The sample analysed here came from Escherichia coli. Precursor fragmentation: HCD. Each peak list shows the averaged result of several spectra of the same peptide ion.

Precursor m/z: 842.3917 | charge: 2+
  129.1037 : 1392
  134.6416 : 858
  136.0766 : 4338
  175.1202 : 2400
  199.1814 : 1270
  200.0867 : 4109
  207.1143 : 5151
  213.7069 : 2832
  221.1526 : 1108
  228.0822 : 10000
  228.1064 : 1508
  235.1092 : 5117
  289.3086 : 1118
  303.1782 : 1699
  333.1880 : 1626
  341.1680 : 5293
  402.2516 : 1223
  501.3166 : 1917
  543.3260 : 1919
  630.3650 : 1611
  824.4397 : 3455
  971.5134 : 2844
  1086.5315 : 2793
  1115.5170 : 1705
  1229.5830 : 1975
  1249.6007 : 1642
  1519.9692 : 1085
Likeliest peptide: AYEAYDFH[Carbamidomethyl]EVVQR (98%)
Monoisotopic mass: 1682.7689 Da | Cleavages seen: 10 of 12 | Source protein: Isoleucine--tRNA ligase (ileS, P00956) | Position in protein: 702-714 | Taxon: Escherichia coli | Order not fixed by the main ion series: A1-Y2, E3-A4
Matched peaks: {"a2+": 207.1143, "b2+": 235.1092, "imm Y": 136.0766, "y6+": 824.4397, "y7+": 971.5134, "y8+": 1086.5315, "y1+": 175.1202, "y4+": 501.3166, "y2+": 303.1782, "y9+": 1249.6007, "y5+": 630.3650, "y3+": 402.2516}